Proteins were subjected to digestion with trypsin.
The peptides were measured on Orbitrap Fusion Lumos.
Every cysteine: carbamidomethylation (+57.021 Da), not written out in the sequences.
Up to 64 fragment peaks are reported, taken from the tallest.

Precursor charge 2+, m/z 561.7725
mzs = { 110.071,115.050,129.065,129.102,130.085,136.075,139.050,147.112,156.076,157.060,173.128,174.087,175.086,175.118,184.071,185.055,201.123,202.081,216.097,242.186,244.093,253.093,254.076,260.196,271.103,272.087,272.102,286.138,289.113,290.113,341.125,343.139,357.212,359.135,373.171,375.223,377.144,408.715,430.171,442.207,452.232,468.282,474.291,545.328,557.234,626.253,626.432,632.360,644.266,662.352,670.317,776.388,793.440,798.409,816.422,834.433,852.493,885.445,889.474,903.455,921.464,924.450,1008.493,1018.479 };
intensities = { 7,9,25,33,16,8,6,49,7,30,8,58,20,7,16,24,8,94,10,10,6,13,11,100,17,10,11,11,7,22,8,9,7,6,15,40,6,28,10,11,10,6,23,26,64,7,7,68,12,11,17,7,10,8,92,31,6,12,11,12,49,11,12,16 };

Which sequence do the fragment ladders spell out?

Neutral mass 1121.530 Da (precursor m/z 561.7725, 2+).

y ladder (C-terminus first), start = water + proton (19.018):
y1 147.112: +128.094 = K
y2 260.196: +113.084 = L/I
y3 375.223: +115.027 = D
y4 474.291: +99.068 = V
y5 545.328: +71.037 = A
y6 632.360: +87.032 = S
y ion 834.433: +202.073 = a gap that could be A + M, or D + S
y ion 921.464: +87.031 = S
y ion 1008.493: +87.029 = S
Remaining mass between the last y ion and MH+: 114.04 = N

The b-ion series, read from the N-terminus, with a start of 1.007 (one proton):
b2 202.081: +201.074 = a gap that could be N + S
b3 289.113: +87.032 = S

Reading, N- to C-terminus: NSS[202.073]SAVDLK (unresolved stretches are given as masses). Leu and Ile weigh the same, so both are written L.

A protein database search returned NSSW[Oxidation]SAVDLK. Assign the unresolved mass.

- W[Oxidation]: calculated 202.074, observed 202.073
Peptide mass: 1121.535 Da (calculated).

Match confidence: highly likely, 90%
Annotated peaks:
129.102	y1-H2O+
130.085	y1-NH3+
147.112	y1+
174.087	a2+
184.071	b2-H2O+
185.055	b2-NH3+
202.081	b2+
242.186	y2-H2O+
260.196	y2+
271.103	b3-H2O+
272.087	b3-NH3+
272.102	internal SW[Oxidation]-H2O
286.138	internal AVD
289.113	b3+
290.113	internal SW[Oxidation]
357.212	y3-H2O+
359.135	internal SSW[Oxidation]-H2O
373.171	internal SAVD
375.223	y3+
377.144	internal SSW[Oxidation]
408.715	y7-H2O++
452.232	y8-H2O++
474.291	y4+
545.328	y5+
632.360	y6+
816.422	y7-H2O+
834.433	y7+
903.455	y8-H2O+
921.464	y8+
1008.493	y9+